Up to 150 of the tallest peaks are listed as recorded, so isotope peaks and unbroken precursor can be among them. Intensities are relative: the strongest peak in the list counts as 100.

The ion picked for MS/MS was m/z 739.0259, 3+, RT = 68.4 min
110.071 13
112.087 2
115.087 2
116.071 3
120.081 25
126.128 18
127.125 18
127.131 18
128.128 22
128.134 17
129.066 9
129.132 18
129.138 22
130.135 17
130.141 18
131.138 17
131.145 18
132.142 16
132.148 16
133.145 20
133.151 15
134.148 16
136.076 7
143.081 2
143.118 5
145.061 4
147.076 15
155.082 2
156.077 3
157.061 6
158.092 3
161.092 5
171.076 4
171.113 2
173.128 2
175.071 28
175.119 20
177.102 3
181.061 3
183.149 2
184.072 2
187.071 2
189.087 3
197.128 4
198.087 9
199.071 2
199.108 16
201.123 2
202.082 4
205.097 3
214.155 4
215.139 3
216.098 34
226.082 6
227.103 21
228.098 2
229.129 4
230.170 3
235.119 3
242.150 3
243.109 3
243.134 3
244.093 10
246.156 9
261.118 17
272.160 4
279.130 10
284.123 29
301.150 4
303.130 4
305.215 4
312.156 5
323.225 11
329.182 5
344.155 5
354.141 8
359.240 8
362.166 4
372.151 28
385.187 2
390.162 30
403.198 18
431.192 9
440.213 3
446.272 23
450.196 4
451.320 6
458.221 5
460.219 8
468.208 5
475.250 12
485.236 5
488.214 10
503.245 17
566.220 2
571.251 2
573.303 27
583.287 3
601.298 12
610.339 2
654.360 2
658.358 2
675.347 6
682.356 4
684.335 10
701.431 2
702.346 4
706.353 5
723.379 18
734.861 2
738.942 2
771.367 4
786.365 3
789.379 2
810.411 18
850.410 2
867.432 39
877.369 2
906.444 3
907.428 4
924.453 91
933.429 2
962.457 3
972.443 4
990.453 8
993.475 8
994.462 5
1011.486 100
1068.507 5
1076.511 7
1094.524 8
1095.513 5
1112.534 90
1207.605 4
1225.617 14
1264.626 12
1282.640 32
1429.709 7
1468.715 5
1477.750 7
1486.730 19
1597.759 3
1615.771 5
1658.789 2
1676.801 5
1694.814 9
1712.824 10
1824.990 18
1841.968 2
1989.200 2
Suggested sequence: SSSQIPEGFGLTSGGSNYSLAR
How sure: 0.99
Calculated mass: 2214.0553 Da
Mass error: +0.3 ppm
Intensity explained: 81%
From protein: WD repeat-containing protein 7 (Wdr7, Q9ERH3)
Protein positions: 1150-1171
Organism: Rattus norvegicus
Neutral mass: 2214.056 Da
Order not shown by the fragments: S3-Q4, N17-Y18
Assigned peaks: 175.119 is y1+ | 246.156 is y2+ | 359.240 is y3+ | 446.272 is y4+ | 723.379 is y6+ | 810.411 is y7+ | 867.432 is y8+ | 924.453 is y9+ | 1011.486 is y10+ | 1112.534 is y11+ | 1225.617 is y12+ | 1282.640 is y13+ | 1429.709 is y14+ | 1486.730 is y15+ | 1615.771 is y16+ | 1712.824 is y17+ | 175.071 is b2+ | 390.162 is b4+ | 503.245 is b5+ | 786.365 is b8+ | 933.429 is b9+ | 990.453 is b10+ | 158.092 is y1-NH3+ | 229.129 is y2-NH3+ | 706.353 is y6-NH3+ | 850.410 is y8-NH3+ | 906.444 is y9-H2O+ | 907.428 is y9-NH3+ | 993.475 is y10-H2O+ | 994.462 is y10-NH3+ | 1094.524 is y11-H2O+ | 1095.513 is y11-NH3+ | 1207.605 is y12-H2O+ | 1264.626 is y13-H2O+ | 1468.715 is y15-H2O+ | 734.861 is y15-H2O++ | 1597.759 is y16-H2O+ | 1694.814 is y17-H2O+ | 157.061 is b2-H2O+ | 244.093 is b3-H2O+ | 372.151 is b4-H2O+ | 485.236 is b5-H2O+ | 972.443 is b10-H2O+ | 147.076 is a2+ | 362.166 is a4+ | 475.250 is a5+ | 962.457 is a10+ | 143.118 is internal-GL-CO | 145.061 is internal-SG | 161.092 is internal-TS-CO | 171.076 is internal-TS-H2O | 171.113 is internal-GL | 173.128 is internal-SL-CO | 177.102 is internal-GF-CO | 184.072 is internal-SN-H2O | 187.071 is internal-EG | 189.087 is internal-TS | 197.128 is internal-LT-H2O | 198.087 is internal-SQ-H2O | 199.108 is internal-PE-CO | 201.123 is internal-SL | 202.082 is internal-SN | 205.097 is internal-GF | 214.155 is internal-QI-CO | 215.139 is internal-LT | 216.098 is internal-SQ | 227.103 is internal-PE | 242.150 is internal-QI | 272.160 is internal-GLT | 284.123 is internal-PEG | 303.130 is internal-SSQ | 329.182 is internal-SQI | 431.192 is internal-PEGF | 488.214 is internal-PEGFG | 601.298 is internal-PEGFGL | 112.087 is imm(R-NH3) | 120.081 is imm(F) | 136.076 is imm(Y) | 126.128 is reporter ion | 127.125 is reporter ion | 127.131 is reporter ion | 128.128 is reporter ion | 128.134 is reporter ion | 129.132 is reporter ion | 129.138 is reporter ion | 130.135 is reporter ion | 130.141 is reporter ion | 131.138 is reporter ion | 131.145 is reporter ion | 132.142 is reporter ion | 132.148 is reporter ion | 133.145 is reporter ion | 133.151 is reporter ion | 134.148 is reporter ion

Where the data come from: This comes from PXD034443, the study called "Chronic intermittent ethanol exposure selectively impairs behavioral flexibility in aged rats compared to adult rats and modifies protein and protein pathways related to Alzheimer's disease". Sampled organism(s): Rattus norvegicus. Sample conditions: material: hippocampus; time: young adult (8 weeks old at start); tmt mix: ethanol gavage and water gavage rats; fraction: 16. Protease: trypsin. The instrument was Q Exactive HF.